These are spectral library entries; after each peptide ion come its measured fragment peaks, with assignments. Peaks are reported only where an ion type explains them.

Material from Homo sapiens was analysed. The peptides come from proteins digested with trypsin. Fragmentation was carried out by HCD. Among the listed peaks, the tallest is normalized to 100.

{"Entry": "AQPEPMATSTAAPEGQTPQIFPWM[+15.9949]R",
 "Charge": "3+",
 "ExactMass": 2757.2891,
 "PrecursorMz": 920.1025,
 "mass": [175.118, 183.076, 199.107, 200.102, 226.118, 227.102, 229.100, 284.121, 300.136, 339.201, 401.184, 412.181, 426.197, 455.194, 486.270, 513.228, 513.781, 526.231, 541.286, 545.777, 596.305, 605.284, 627.278, 688.354, 725.325, 735.328, 752.352, 792.877, 793.381, 801.433, 801.888, 826.369, 837.406, 865.435, 993.494, 1026.548, 1085.497, 1090.546, 1127.589, 1156.525, 1191.595, 1602.771],
 "h": [7, 16, 16, 37, 35, 42, 6, 9, 12, 18, 11, 27, 7, 9, 6, 21, 7, 11, 43, 46, 7, 100, 14, 32, 7, 8, 68, 7, 14, 10, 28, 7, 8, 24, 6, 59, 7, 91, 8, 21, 15, 14],
 "label": ["y_1", "b_2-NH3", "int. TP", "b_2", "int. QP", "int. PE", "int. PM", "int. PEG", "int. PMA", "int. PQI", "int. PMAT", "int. PEGQ", "b_4", "int. PEPM", "int. PQIF", "int. PEGQT", "y_8-CH4SO++", "int. PEPMA", "y_4-CH4SO", "y_8++", "y_9++", "y_4", "int. PEPMAT", "y_5-CH4SO", "b_7", "y_5-NH3", "y_5", "y_13-H2O++", "y_13-NH3++", "y_6-CH4SO", "y_13++", "b_8", "y_14++", "y_6", "y_7", "y_8-CH4SO", "b_11", "y_8", "y_9-CH4SO", "b_12", "y_9", "y_13"]}
Confidence: secure, 99%

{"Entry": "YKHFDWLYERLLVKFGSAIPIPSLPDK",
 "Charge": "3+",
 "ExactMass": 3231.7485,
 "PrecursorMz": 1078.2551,
 "mass": [110.071, 129.102, 130.086, 147.112, 167.081, 183.149, 185.092, 211.144, 213.087, 257.139, 262.139, 274.154, 280.165, 285.134, 292.165, 298.174, 341.182, 359.192, 400.162, 411.212, 429.224, 472.277, 508.310, 510.254, 638.353, 656.360, 691.317, 832.931, 866.495, 882.463, 882.970, 946.512, 979.574, 990.485, 1011.052, 1122.135, 1127.596, 1184.142, 1184.642, 1194.673, 1271.724, 1341.728, 1664.858, 1763.924],
 "h": [17, 30, 10, 16, 10, 11, 8, 8, 11, 11, 20, 9, 15, 18, 15, 8, 16, 88, 16, 18, 7, 8, 10, 8, 9, 100, 19, 11, 67, 13, 19, 7, 11, 7, 7, 6, 6, 14, 30, 17, 7, 11, 8, 15],
 "label": ["Imm-H", "y_1-H2O", "y_1-NH3", "y_1", "int. PS-H2O", "int. IP-CO", "int. PS", "int. IP", "int. PD", "int. HF-CO", "y_2", "b_2-H2O", "int. IPS-H2O", "int. HF", "b_2", "int. IPS", "y_3-H2O", "y_3", "int. HFD", "b_3-H2O", "b_3", "y_4", "int. PIPSL", "int. PSLPD", "y_6-H2O", "y_6", "b_5", "b_12++", "y_8", "b_13++", "b_13++ isotope", "b_14++", "y_9", "b_7", "b_15-H2O++", "y_20++", "b_18++", "b_19++", "b_19++ isotope", "y_12", "y_22++", "y_13", "b_12", "b_13"]}
Confidence: secure, 99%